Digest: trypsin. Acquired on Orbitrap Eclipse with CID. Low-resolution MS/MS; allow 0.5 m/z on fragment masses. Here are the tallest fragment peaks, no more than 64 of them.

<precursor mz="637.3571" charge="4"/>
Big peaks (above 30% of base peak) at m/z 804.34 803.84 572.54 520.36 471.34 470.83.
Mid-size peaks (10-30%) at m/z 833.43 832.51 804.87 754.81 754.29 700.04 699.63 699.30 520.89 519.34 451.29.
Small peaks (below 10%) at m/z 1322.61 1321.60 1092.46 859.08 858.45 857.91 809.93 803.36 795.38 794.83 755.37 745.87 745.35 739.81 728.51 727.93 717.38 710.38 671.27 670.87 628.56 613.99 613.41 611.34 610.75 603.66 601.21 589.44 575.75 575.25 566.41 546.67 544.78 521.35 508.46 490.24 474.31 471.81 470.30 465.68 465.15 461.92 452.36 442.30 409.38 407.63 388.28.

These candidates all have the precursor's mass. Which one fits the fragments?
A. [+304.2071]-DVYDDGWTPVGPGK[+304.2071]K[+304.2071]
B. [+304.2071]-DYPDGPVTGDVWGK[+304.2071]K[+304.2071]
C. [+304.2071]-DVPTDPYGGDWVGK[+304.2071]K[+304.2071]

C, which is [+304.2071]-DVPTDPYGGDWVGK[+304.2071]K[+304.2071].

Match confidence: 99%
Explained peaks: 442.30 = y2²⁺, 451.29 = y1, 452.36 = y1 13C, 470.83 = y3²⁺, 519.34 = b2, 520.36 = y4²⁺, 572.54 = y10³⁺, 699.63 = y7²⁺, 717.38 = b4, 727.93 = y8²⁺, 754.29 = b11²⁺, 803.84 = b12²⁺, 832.51 = b5 or b13²⁺, 1092.46 = b7, 1321.60 = b10, 1322.61 = b10 13C